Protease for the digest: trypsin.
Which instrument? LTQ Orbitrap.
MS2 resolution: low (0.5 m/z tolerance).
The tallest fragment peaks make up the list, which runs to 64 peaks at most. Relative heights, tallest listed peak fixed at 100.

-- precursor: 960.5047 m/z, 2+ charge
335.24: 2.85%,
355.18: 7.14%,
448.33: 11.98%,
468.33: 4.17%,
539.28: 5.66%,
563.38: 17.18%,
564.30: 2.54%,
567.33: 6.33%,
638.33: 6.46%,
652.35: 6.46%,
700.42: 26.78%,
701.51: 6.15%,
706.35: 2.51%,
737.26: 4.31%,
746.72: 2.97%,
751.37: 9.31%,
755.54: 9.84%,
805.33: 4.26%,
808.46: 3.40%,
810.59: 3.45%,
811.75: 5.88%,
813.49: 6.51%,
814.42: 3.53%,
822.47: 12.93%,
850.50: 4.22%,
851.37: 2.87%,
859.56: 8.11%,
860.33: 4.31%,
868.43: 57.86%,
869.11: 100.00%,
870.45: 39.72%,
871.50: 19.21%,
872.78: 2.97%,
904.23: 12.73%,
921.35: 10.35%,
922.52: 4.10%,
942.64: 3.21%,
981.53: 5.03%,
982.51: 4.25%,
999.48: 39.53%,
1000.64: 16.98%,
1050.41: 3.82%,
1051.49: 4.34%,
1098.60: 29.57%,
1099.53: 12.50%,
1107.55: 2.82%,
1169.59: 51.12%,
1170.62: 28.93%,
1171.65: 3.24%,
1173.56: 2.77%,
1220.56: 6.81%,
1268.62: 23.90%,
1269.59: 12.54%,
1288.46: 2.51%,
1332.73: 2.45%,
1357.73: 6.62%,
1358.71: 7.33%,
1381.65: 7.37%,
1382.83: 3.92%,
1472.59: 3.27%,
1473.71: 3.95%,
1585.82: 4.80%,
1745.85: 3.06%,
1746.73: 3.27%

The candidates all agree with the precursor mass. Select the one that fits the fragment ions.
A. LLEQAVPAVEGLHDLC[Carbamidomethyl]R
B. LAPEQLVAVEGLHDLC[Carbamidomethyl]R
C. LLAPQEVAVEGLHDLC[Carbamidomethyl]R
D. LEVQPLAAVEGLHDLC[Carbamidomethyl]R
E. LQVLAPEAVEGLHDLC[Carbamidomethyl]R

B. For the b and y ions, the match counts are 21 for A, 27 for B, 24 for C, 22 for D and 21 for E.

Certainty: 0.99
Peaks accounted for: 335.24 (y(2)); 448.33 (y(3)); 539.28 (b(5)); 563.38 (y(4)); 564.30 (y(4)+i); 652.35 (b(6)); 700.42 (y(5)); 701.51 (y(5)+i); 751.37 (b(7)); 755.54 (y(13)^2); 805.33 (b(8)-17); 813.49 (y(6)); 814.42 (y(6)+i); 822.47 (b(8)); 859.56 (y(15)-18^2); 868.43 (y(15)^2); 870.45 (y(7)); 871.50 (y(7)+i); 904.23 (y(16)^2); 921.35 (b(9)); 922.52 (b(9)+i); 981.53 (y(8)-18); 999.48 (y(8)); 1000.64 (y(8)+i); 1050.41 (b(10)); 1098.60 (y(9)); 1099.53 (y(9)+i); 1107.55 (b(11)); 1169.59 (y(10)); 1170.62 (y(10)+i); 1220.56 (b(12)); 1268.62 (y(11)); 1269.59 (y(11)+i); 1357.73 (b(13)); 1381.65 (y(12)); 1382.83 (y(12)+i); 1472.59 (b(14)); 1585.82 (b(15)); 1745.85 (b(16)); 1746.73 (b(16)+i)